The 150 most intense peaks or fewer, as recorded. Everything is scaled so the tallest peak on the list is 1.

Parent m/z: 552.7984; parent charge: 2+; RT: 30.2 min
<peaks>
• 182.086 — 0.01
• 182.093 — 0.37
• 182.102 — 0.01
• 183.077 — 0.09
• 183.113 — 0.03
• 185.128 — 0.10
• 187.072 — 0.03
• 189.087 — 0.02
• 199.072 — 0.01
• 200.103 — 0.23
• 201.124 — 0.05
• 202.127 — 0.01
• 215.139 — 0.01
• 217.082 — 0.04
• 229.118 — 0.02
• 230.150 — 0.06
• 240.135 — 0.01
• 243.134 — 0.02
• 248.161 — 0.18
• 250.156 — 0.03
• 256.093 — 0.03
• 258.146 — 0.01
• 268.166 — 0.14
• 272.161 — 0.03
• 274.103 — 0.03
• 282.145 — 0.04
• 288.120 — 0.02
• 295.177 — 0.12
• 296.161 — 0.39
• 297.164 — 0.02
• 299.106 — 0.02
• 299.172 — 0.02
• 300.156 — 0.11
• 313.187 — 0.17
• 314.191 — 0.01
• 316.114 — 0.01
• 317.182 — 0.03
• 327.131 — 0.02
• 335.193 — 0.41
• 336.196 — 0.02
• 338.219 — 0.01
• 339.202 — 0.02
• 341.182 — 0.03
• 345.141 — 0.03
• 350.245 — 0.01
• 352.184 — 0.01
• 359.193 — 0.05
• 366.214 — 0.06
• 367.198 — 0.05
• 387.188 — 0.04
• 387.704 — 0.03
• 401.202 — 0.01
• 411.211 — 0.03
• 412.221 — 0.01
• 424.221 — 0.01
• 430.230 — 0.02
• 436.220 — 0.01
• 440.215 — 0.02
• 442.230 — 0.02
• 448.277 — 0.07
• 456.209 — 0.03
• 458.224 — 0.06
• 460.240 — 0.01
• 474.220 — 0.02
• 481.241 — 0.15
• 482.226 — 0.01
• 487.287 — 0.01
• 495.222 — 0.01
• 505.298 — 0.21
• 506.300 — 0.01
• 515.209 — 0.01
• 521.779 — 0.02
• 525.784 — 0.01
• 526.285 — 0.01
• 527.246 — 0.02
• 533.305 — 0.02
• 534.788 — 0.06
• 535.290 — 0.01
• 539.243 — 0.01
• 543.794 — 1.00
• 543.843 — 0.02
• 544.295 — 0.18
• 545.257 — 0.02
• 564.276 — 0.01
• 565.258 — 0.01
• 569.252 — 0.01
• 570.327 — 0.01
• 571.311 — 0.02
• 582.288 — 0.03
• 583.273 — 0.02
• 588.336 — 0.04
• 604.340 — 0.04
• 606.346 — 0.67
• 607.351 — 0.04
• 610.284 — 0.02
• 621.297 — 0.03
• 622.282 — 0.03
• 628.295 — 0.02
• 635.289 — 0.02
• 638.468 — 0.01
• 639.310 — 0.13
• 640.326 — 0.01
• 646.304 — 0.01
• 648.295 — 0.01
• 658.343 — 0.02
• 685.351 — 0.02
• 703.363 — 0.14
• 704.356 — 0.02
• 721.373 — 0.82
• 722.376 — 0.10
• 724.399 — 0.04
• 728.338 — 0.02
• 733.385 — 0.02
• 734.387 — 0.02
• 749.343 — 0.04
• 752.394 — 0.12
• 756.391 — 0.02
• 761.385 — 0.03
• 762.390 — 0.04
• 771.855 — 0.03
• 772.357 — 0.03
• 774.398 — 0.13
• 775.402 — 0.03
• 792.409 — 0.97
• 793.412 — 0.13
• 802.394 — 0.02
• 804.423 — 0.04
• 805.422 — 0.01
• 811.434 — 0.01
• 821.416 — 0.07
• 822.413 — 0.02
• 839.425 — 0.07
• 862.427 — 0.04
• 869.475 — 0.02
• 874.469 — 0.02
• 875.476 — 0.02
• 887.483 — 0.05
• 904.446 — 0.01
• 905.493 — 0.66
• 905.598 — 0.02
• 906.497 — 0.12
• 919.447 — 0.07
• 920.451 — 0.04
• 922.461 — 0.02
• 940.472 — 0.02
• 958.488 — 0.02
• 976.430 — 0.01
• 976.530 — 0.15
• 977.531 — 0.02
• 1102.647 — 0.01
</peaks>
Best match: QALADTGLSTK (confident)
Precursor mass error: -0.0 ppm
Matched intensity: 82%
Species: Chlorobaculum tepidum
Precursor neutral mass: 1103.582 Da
Peak annotations: precursor-H2O++ 543.794; y8 792.409; y7 721.373; y6 606.346; y9 905.493; y3 335.193; b3-NH3 296.161; b2-H2O 182.093; b2 200.103; y5 505.298; precursor-H2O++ iso1 544.295; y2 248.161; b3 313.187; b5-H2O 481.241; y10 976.530; y7-H2O 703.363; b7-H2O 639.310; y8-H2O 774.398; y8 iso1 793.412; b8-H2O 752.394; b3-H2O 295.177; y9 iso1 906.497; int LAD 300.156; int AL 185.128; y7 iso1 722.376; b2-NH3 183.077; y4 448.277; b9-H2O 839.425; y2-H2O 230.150; b4-H2O 366.214; int TGLS 359.193; int LS 201.124; y9-H2O 887.483; b4-NH3 367.198; int DTGL 387.188; y6-H2O 588.336; int DT 217.082; y6 iso1 607.351; int AD 187.072; int TGL 272.161; b6-H2O 582.288; int ADTG 345.141; y3-H2O 317.182; y8-H2O++ 387.704; int DTG-H2O 256.093; int DTG 274.103; y8-H2O iso1 775.402; int LS-H2O 183.113; b6-NH3 583.273; b3-NH3 iso1 297.164; int ST 189.087; int ADT 288.120; y10 iso1 977.531; y3 iso1 336.196; b10 958.488; b10-H2O 940.472; y5-H2O 487.287; b3 iso1 314.191; b5-NH3 482.226; y7-H2O++ 352.184; y5 iso1 506.300; int LS iso1 202.127; int LADT 401.202; int GLS 258.146; int GLS-H2O 240.135; int DT-H2O 199.072

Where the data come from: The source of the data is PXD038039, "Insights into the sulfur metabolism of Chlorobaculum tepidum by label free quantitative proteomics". Material from Chlorobaculum tepidum TLS was analysed. Sample details: material: extracellular sulfur globules; time: 20 hours post incubation. The proteins had been digested by trypsin. Precursor fragmentation: HCD.